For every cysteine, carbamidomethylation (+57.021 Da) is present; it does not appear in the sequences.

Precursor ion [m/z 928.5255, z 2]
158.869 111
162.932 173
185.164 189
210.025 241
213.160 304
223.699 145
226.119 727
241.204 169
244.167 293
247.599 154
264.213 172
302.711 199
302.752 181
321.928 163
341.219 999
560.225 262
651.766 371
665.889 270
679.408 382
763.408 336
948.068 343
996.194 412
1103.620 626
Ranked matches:
* VLFPAPQPNNVPVAAPPK | 90%
Chemical formula: C88H138N22O22
Precursor error: +0.5 ppm
Explained intensity: 39%
Bond coverage: 5 of 17
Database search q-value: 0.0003
Order not shown by the fragments: V1-L2, F3-Q7, P8-V11, P12-A15, P17-K18
Peak assignments: 244.17 -> y2, 341.22 -> y3, 679.41 -> y7, 1103.62 -> y11, 213.16 -> b2, 185.16 -> a2

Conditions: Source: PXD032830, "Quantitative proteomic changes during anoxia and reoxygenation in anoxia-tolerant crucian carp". Conditions of this sample: organism: Carassius carassius. The digesting enzyme was trypsin. Run on Q Exactive.